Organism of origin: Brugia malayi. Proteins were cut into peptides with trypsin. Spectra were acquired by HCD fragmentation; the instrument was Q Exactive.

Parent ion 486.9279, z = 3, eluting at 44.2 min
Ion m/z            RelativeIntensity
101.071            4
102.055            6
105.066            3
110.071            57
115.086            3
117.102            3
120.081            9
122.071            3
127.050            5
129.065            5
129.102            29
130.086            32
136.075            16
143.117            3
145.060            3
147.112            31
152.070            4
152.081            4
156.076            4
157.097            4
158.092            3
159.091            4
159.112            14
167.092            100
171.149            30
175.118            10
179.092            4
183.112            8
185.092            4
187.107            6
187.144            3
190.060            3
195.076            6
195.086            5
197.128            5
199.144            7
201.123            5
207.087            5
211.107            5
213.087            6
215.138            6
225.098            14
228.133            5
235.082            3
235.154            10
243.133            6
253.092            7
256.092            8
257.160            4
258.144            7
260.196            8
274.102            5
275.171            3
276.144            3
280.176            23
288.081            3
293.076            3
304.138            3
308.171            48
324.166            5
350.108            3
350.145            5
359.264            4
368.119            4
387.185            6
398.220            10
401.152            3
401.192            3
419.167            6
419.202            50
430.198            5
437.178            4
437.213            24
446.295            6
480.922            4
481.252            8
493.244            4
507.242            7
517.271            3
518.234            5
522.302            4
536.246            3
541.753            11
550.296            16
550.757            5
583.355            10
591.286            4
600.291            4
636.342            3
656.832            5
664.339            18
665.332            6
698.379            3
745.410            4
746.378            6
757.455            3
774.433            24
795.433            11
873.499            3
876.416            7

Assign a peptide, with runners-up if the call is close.
1) H[+57.0215]LEINPDHSVIK, 85%

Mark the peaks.
102.06 is Imm-E | 110.07 is Imm-H | 129.10 is y1-H2O+ | 130.09 is y1-NH3+ | 147.11 is y1+ | 159.11 is int(SV-CO) | 167.09 is a1+ | 185.09 is int(PD-CO) | 187.11 is int(SV) | 207.09 is int(HS-H2O) | 213.09 is int(PD) | 215.14 is y4-NH3++ | 225.10 is int(HS) | 228.13 is int(IN) | 243.13 is int(LE) | 253.09 is int(DH) | 260.20 is y2+ | 280.18 is a2+ | 308.17 is b2+ | 324.17 is int(HSV) | 350.15 is int(PDH) | 359.26 is y3+ | 398.22 is y7++ | 419.20 is b3-H2O+ | 430.20 is b7-NH3++ | 437.18 is int(PDHS) | 437.21 is b3+ | 446.30 is y4+ | 480.92 is parent-H2O+++ | 481.25 is parent-NH3+++ | 507.24 is b8++ | 522.30 is a4+ | 536.25 is int(PDHSV) | 541.75 is b9-H2O++ | 550.30 is b4+ | 550.76 is b9++ | 583.36 is y5+ | 591.29 is b10-H2O++ | 600.29 is b10++ | 636.34 is a5+ | 656.83 is b11++ | 664.34 is b5+ | 698.38 is y6+ | 795.43 is y7+ | 876.42 is b7+